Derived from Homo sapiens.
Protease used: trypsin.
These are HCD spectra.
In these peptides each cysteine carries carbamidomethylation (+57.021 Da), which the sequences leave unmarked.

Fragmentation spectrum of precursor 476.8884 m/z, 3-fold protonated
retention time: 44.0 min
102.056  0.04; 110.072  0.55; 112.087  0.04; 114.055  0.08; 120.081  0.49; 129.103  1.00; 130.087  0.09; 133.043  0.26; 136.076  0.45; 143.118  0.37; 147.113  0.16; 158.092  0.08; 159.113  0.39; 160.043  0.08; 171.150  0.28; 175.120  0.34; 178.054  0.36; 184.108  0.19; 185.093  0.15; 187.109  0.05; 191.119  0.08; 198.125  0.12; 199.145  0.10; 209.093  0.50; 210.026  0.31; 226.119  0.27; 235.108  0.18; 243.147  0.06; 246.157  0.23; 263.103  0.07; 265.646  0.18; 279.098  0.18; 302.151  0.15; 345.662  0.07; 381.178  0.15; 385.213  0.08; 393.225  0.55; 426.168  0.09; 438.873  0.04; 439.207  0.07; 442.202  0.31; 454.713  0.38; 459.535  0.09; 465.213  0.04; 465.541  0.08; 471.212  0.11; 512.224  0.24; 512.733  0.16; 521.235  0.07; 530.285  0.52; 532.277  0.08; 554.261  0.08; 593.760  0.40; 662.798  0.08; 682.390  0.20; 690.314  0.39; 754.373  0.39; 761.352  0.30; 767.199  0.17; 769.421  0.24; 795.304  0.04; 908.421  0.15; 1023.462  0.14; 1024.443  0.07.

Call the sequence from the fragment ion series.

Converting the precursor at m/z 476.8884 (3+) to neutral mass gives 1427.643 Da.

Beginning at water plus a proton (19.018), read the y ions from the C-terminus:
y1 175.120: +156.102 = R
y2 246.157: +71.037 = A
y3 393.225: +147.068 = F
y4 530.285: +137.060 = H
y5 690.314: +160.029 = C(+57.02)
y6 761.352: +71.038 = A
y7 908.421: +147.069 = F
From the final y ion to the full peptide (MH+): 520.23 = a gap (residues unknown)

Starting from a proton (1.007), the b series reads from the N-terminus:
b2 243.147: +242.140 = a gap consistent with E + L/I, or K + N
b4 521.235: +278.088 = a gap consistent with D + Y, or M + M(+15.99)

Result: <gap 242.140><gap 278.088>FACHFAR, incomplete where a mass is shown.

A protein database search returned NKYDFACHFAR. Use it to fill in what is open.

NK accounts for the 242.140 gap (calc. 242.138).
YD accounts for the 278.088 gap (calc. 278.090).
Total: 1427.640 Da calculated, 1427.643 Da from the precursor.

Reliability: 0.99
Fragment ions: 175.12 -> y(1), 246.16 -> y(2), 393.23 -> y(3), 530.29 -> y(4), 265.65 -> y(4)²⁺, 690.31 -> y(5), 345.66 -> y(5)²⁺, 761.35 -> y(6), 381.18 -> y(6)²⁺, 908.42 -> y(7), 454.71 -> y(7)²⁺, 512.22 -> y(8)²⁺, 593.76 -> y(9)²⁺, 438.87 -> y(10)³⁺, 243.15 -> b(2), 521.24 -> b(4), 158.09 -> y(1)-NH3, 226.12 -> b(2)-NH3, 471.21 -> p-NH3³⁺, 235.11 -> internal DF-CO, 263.10 -> internal DF, 279.10 -> internal YD, 426.17 -> internal YDF, 554.26 -> internal KYDF, 110.07 -> immonium H, 112.09 -> immonium R-NH3, 120.08 -> immonium F, 133.04 -> immonium C(cam), 136.08 -> immonium Y, 439.21 -> y(10)³⁺ iso1